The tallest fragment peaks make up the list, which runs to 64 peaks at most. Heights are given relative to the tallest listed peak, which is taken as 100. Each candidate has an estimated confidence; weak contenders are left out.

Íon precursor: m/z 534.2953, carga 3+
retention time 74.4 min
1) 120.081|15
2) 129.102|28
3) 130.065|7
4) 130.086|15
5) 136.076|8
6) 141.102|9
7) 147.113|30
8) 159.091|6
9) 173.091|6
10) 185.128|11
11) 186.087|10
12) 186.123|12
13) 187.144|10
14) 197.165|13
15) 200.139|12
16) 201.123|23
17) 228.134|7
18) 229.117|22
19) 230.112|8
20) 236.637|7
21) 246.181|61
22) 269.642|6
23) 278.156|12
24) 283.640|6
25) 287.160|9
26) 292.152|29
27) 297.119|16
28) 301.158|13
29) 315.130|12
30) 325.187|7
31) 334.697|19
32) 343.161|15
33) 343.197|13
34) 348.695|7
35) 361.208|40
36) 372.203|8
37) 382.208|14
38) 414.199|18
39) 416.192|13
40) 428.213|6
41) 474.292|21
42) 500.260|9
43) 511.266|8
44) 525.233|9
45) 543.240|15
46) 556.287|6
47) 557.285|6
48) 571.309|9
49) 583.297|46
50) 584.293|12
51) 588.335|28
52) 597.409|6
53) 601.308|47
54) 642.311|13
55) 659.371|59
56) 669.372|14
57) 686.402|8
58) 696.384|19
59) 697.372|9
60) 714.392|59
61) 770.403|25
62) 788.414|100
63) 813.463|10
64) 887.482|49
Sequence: (+57.02)-KWQTLVEANIDVK
Confidence: 0.85
PTMs: carbamidomethylation on the N-terminus; Mass error: +1.3 ppm; Intensity explained: 79%; Species: Trichoplusia ni; Neutral mass: 1599.864 Da; Residues whose order the peaks leave open: none
Fragment matches: y_1-H2O at 129.10 | y_1-NH3 at 130.09 | y_1 at 147.11 | imm W at 159.09 | internal-AN at 186.09 | b_1 at 186.12 | internal-NI-CO at 200.14 | internal-VE-CO at 201.12 | internal-NI at 228.13 | internal-VE at 229.12 | internal-QT at 230.11 | y_2 at 246.18 | b_4-H2O++ at 292.15 | internal-EAN-H2O at 297.12 | b_4++ at 301.16 | internal-EAN at 315.13 | internal-NID at 343.16 | y_3-H2O at 343.20 | b_5-H2O++ at 348.70 | y_3 at 361.21 | b_2 at 372.20 | internal-VEAN at 414.20 | internal-WQT at 416.19 | internal-EANI at 428.21 | y_4 at 474.29 | b_3 at 500.26 | y_5-NH3 at 571.31 | b_4-H2O at 583.30 | y_5 at 588.34 | b_4 at 601.31 | y_6 at 659.37 | a_5 at 686.40 | b_5-H2O at 696.38 | b_5-NH3 at 697.37 | b_5 at 714.39 | y_7-H2O at 770.40 | y_7 at 788.41 | b_6 at 813.46 | y_8 at 887.48

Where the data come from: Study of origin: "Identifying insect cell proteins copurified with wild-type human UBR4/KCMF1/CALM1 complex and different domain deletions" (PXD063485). Derived from Trichoplusia ni. Sample conditions: strain: High Five cells; material: purified recombinant human UBR4/KCMF1/CALM1 complex with copurified insect proteins; extract: HisTrap affinity and size-exclusion purification. The protease used was trypsin. Run on Orbitrap Exploris 480, fragmented with HCD.